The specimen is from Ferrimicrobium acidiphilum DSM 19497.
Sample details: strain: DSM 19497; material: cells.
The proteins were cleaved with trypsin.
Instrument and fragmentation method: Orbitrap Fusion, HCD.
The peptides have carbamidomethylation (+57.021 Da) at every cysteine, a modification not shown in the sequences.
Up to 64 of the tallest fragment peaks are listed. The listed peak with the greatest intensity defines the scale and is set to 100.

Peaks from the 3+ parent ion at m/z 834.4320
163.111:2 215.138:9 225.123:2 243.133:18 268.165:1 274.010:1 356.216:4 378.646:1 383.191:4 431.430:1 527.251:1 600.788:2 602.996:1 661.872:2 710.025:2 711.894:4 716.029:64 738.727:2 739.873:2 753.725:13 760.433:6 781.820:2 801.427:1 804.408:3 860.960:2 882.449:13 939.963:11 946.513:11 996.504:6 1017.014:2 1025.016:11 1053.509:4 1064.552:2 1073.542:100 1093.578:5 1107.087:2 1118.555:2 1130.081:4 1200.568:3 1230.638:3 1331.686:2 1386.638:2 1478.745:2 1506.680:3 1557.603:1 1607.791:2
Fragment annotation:
760.433,y8
946.513,y9 +W
1093.578,y10 +F
1230.638,y11 +H
1331.686,y12 +T
1478.745,y13 +F
739.873,y13^2
1607.791,y14 +E
804.408,y14^2
882.449,y16^2 +GV
939.963,y17^2 +D
996.504,y18^2 +L
1025.016,y19^2 +G
1073.542,y20^2 +P
716.029,y20^3
1130.081,y21^2 +L
753.725,y21^3
243.133,b2 +EL
356.216,b3 +L
225.123,b2-H2O
215.138,a2
268.165,internal LPG
383.191,internal PGLD
Call: ELLPGLDGVEFTHFWGGTLGVTR 0.99
Theoretical neutral mass: 2500.2751 Da
Error: -0.4 ppm
Explained intensity: 87%
Bond coverage: 13 of 22
From protein: Gamma-glutamylputrescine oxidoreductase (puuB1, A0A0D8FYB6)
Measured neutral mass: 2500.274 Da
Residues whose order the peaks leave open: E1-L2, G8-V9, G16-R23